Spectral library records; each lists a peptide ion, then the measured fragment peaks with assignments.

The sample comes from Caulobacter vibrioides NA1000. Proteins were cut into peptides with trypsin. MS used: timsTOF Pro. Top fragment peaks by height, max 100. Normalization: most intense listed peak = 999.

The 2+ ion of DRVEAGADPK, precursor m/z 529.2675
> 226.1535   22 <y_2-H2O>
> 244.1586   169
> 244.1639   195 <y_2>
> 255.1073   44 <b_2-NH3>
> 267.1508   13
> 281.1221   11
> 354.1798   14 <b_3-NH3>
> 355.1849   16
> 359.1852   14
> 376.1869   15
> 391.6947   12
> 437.2152   11
> 440.2436   11
> 455.2483   10
> 464.1780   15
> 471.7611   40
> 472.2463   30
> 484.2262   12
> 500.2455   109 <b_4>
> 520.2595   20 <p-H2O(2+)>
> 554.2564   14 <b_5-NH3>
> 558.2953   20
> 628.3011   17
> 628.3046   46 <b_6>
> 629.3027   51
> 671.3436   26 <a_7>
> 672.3608   18
> 682.3066   18
> 698.3783   11
> 699.3417   91 <b_7>
> 699.3474   84
> 716.3503   14
> 716.3688   12
> 742.3842   118
> 786.4002   18 <y_8>
> 796.3616   16 <b_8-H2O>
> 798.3305   14
> 798.3520   23
> 814.3324   11
> 814.3678   999 <b_8>
> 815.4092   16
> 929.4304   24
> 938.4697   11
> 1057.5251   404 <p>
Assignment confidence: very strong, 99%

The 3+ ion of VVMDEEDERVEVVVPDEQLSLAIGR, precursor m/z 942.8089
> 253.1927   12
> 345.2188   12 <y_3>
> 346.2288   23
> 371.6975   17
> 416.2692   27 <y_4>
> 445.2182   19 <b_4>
> 481.1852   12
> 497.2266   26
> 499.2909   22
> 529.3365   21 <y_5>
> 551.0435   17
> 552.2411   27 <b_9(2+)>
> 565.1208   21
> 574.2487   16 <b_5>
> 575.2624   13
> 585.2643   25
> 590.8210   27 <y_11-H2O(2+)>
> 597.4060   16
> 616.3724   35 <y_6>
> 630.3455   14
> 635.0378   13
> 636.5751   16
> 641.3586   17
> 649.3517   65 <y_12(2+)>
> 650.3049   12
> 650.3776   22
> 658.3091   23
> 658.7886   18
> 666.2952   108 <b_11(2+)>
> 666.7954   167 <b_11(2+) 13C>
> 668.8009   22
> 680.3336   21
> 698.9013   19 <y_13(2+)>
> 699.8939   17
> 702.3217   28
> 708.3274   24
> 716.5793   17
> 716.7987   14
> 728.3431   13
> 729.4590   15 <y_7>
> 736.2882   20
> 743.3522   18
> 748.9280   12
> 749.7819   18
> 751.8715   43
> 756.3495   40 <b_13-H2O(2+)>
> 765.8242   24
> 765.8681   131
> 773.1866   14
> 784.3806   27
> 793.4766   14
> 796.6201   23
> 813.8965   100
> 815.4307   14
> 857.5179   15 <y_8>
> 858.7937   14
> 872.4870   26
> 883.8340   24
> 898.1281   19
> 905.9186   22
> 908.5993   12
> 913.1493   17
> 917.2789   20
> 917.7394   18
> 928.1069   19
> 934.6796   22
> 935.9098   22
> 944.7332   20
> 977.9679   13
> 1005.4001   13
> 1023.3958   16
> 1049.9874   33
> 1071.5028   21
> 1084.5533   17 <y_10-NH3>
> 1102.5889   15
> 1107.0103   15
> 1127.5867   33
> 1127.8617   14
> 1133.4528   16
> 1138.5394   16
> 1140.5493   23 <b_20-H2O(2+)>
> 1150.0405   21
> 1164.2511   17
> 1170.0886   20
> 1185.5887   14
> 1193.6013   15
> 1198.6405   999 <y_11>
> 1203.5409   15
> 1207.7694   14
> 1242.1151   15
> 1243.4493   16
> 1244.8905   19
> 1249.6331   18
> 1307.1332   14
> 1430.6470   362 <b_12>
> 1529.7247   419 <b_13>
> 1610.7653   12 <b_14-H2O>
> 1628.7872   193 <b_14>
> 1630.8030   13
> 2628.2876   85 <y_23>
Assignment confidence: very strong, 99%

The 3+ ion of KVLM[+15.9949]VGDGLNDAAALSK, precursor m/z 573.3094
> 261.1232   50
> 275.2033   50
> 301.1135   53 <int NDA>
> 315.1674   64
> 316.1775   55
> 347.2196   62
> 347.2314   53 <y_3>
> 355.1161   90
> 355.1251   48
> 368.2039   51
> 383.2193   53
> 387.1976   65
> 398.1712   63
> 400.2576   91 <y_4-H2O>
> 404.1468   67
> 408.7185   63 <b_8(2+)>
> 412.1866   73
> 418.2668   152 <y_4>
> 425.6339   80
> 440.1837   49
> 442.2360   48
> 443.1917   79
> 449.1933   48
> 451.7511   76 <y_9(2+)>
> 451.7679   61
> 457.5690   62
> 458.2129   52
> 460.8879   53
> 463.1515   50
> 467.2262   49
> 467.6200   55
> 468.2263   53
> 469.4744   64
> 488.2928   617 <b_4>
> 488.9314   96
> 494.2719   60
> 496.7465   67
> 504.4598   52
> 506.2327   50
> 513.7678   47 <b_10-NH3(2+)>
> 523.3637   48 <b_5-CH4SO>
> 531.8864   60
> 534.2849   53
> 539.2856   77
> 539.6719   48
> 540.5956   63
> 548.3035   51
> 559.3607   72 <a_5>
> 560.3420   89 <y_6>
> 561.8992   50
> 571.2699   55
> 575.6195   118
> 576.2458   92
> 579.7955   158 <b_11(2+)>
> 580.3785   57 <b_6-CH4SO>
> 584.2649   49
> 587.3605   134 <b_5>
> 588.2756   57
> 599.8005   57
> 615.8149   60 <y_13(2+)>
> 618.3365   60
> 620.8159   54
> 626.2491   51
> 627.8353   85
> 632.2594   46
> 637.7943   57
> 644.3770   118 <b_6>
> 651.3391   79
> 656.3487   92
> 660.3992   74
> 660.7249   78
> 675.3561   213
> 675.3692   397 <y_7>
> 686.3568   48 <b_14(2+)>
> 690.8090   178
> 696.8932   58
> 699.3787   66
> 704.8462   47
> 722.2614   55
> 722.3253   47
> 724.8471   77
> 732.8589   53
> 752.4248   222
> 754.3647   73
> 756.3831   46
> 759.4087   48 <b_7>
> 771.3907   153
> 774.3848   55
> 789.4091   999 <y_8>
> 800.3826   119
> 803.3251   60
> 816.4302   305 <b_8>
> 831.3484   55
> 883.5012   235
> 886.4694   84
> 929.5107   240 <b_9>
> 932.5361   56
> 959.5095   51 <y_10>
> 1021.5223   60
> 1175.5498   53
Assignment confidence: very strong, 99%

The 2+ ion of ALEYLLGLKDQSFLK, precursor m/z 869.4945
> 242.1874   14 <y_2-H2O>
> 313.1857   15
> 314.1689   26 <b_3>
> 345.2130   19
> 370.2914   13
> 372.1495   10
> 378.2044   12
> 382.2279   18
> 383.2472   22
> 390.2417   25 <y_3-NH3>
> 406.1964   39 <int LEY>
> 408.2704   18
> 414.2340   18 <int GLKD>
> 416.1797   17
> 431.2291   11
> 447.2521   11
> 460.2184   13
> 461.2756   21
> 477.2274   47 <b_4>
> 478.2371   21
> 479.2003   16
> 489.2676   23
> 494.3000   17 <y_4>
> 495.2969   52
> 498.2653   18
> 501.2638   13
> 540.3325   28
> 545.2966   47
> 547.2991   12
> 560.3424   14
> 562.3271   17
> 574.8371   17 <y_10(2+)>
> 575.8475   17
> 577.5931   13
> 578.3735   22
> 586.3568   14
> 590.3133   107 <b_5>
> 593.3295   14
> 597.3596   15
> 618.3168   12
> 622.3498   68 <y_5>
> 624.3523   12
> 631.3717   11 <y_11(2+)>
> 631.8815   64
> 645.2829   17
> 647.3417   31
> 657.3546   18 <b_12-H2O(2+)>
> 675.4014   36 <a_6>
> 675.4189   14
> 686.4024   15
> 696.4000   15
> 697.3908   10
> 703.4011   18 <b_6>
> 704.4083   31 <y_12-NH3(2+)>
> 712.4680   13
> 732.4302   18
> 734.4588   19
> 738.3781   11
> 740.4062   16
> 777.3887   16
> 777.4288   148 <y_13(2+)>
> 803.4553   17
> 820.4352   14
> 833.9760   13 <y_14(2+)>
> 834.4653   26
> 839.9822   17
> 860.4930   17 <p-H2O(2+)>
> 861.4734   23
> 865.4689   37 <y_7>
> 867.6198   17
> 873.4883   19
> 873.5164   14 <b_8>
> 912.3743   14
> 978.5665   28 <y_8>
> 1001.9936   12
> 1010.9916   20
> 1019.5543   13
> 1035.5758   188 <y_9>
> 1038.6003   25
> 1057.5010   11
> 1096.0519   17
> 1096.5396   16
> 1116.6410   18 <b_10>
> 1118.6427   14
> 1149.6705   22
> 1150.6851   24
> 1261.7509   24 <y_11>
> 1263.7405   14
> 1424.8168   74 <y_12>
> 1436.7198   10
> 1737.9799   999 <p>
Assignment confidence: very strong, 99%

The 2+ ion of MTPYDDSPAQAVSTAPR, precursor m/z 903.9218
> 233.1259   52
> 272.1705   307 <y_2>
> 298.1039   61
> 318.1037   44
> 327.2003   48
> 343.2061   154 <y_3>
> 376.1465   111 <int PYD>
> 413.0971   52
> 444.2572   70 <y_4>
> 465.2090   52
> 481.1541   46 <int YDDS>
> 491.1803   95
> 492.1765   153
> 527.2147   42
> 529.3257   51
> 531.2856   227 <y_5>
> 533.1911   55
> 534.3033   43
> 560.2001   115
> 562.2560   44
> 569.7835   50
> 583.9971   42
> 592.2193   42
> 597.1121   44
> 608.2305   45 <b_5>
> 614.1696   45
> 615.3083   44
> 644.2376   42
> 645.8343   46
> 657.3548   45
> 658.6100   42
> 664.8223   44
> 670.2803   53
> 682.7936   76
> 685.8509   50
> 701.3976   177 <y_7>
> 707.2828   50
> 713.2208   50
> 717.7405   50
> 720.2968   54
> 720.6793   59
> 723.2621   46 <b_6>
> 725.5211   50
> 729.2966   42
> 734.3174   86
> 740.3762   48
> 753.3514   107
> 759.7886   59
> 767.8109   46
> 769.8087   47
> 771.7563   44
> 784.8243   47
> 787.8739   583 <y_15(2+)>
> 789.7965   60
> 792.2818   97 <b_7-H2O>
> 803.3164   54
> 811.2946   128
> 818.3322   56
> 821.8331   103
> 828.4248   104
> 829.4548   85 <y_8>
> 829.8973   50 <y_16-NH3(2+)>
> 830.4562   156
> 841.8444   91
> 848.4347   45
> 848.8369   139
> 852.4479   69
> 864.7630   50
> 868.9265   50
> 869.3607   43
> 873.3996   52
> 877.3681   45
> 884.9128   50
> 886.9183   70
> 891.4588   191
> 894.9051   136 <p-H2O(2+)>
> 899.4150   47
> 900.9395   70
> 905.8886   80
> 906.9106   73
> 909.8650   44
> 910.2280   50
> 912.4946   119
> 913.3621   67
> 922.3762   106
> 929.9655   45
> 935.4547   55
> 946.4788   45
> 947.5148   43
> 959.8532   44
> 960.5353   51
> 997.5464   197 <y_10>
> 1044.4614   46
> 1574.7534   999 <y_15>
> 1688.7976   148
> 1706.7898   623
> 1711.6951   91
> 1788.9215   201
> 1804.8229   841
> 1805.9052   307
Assignment confidence: very strong, 99%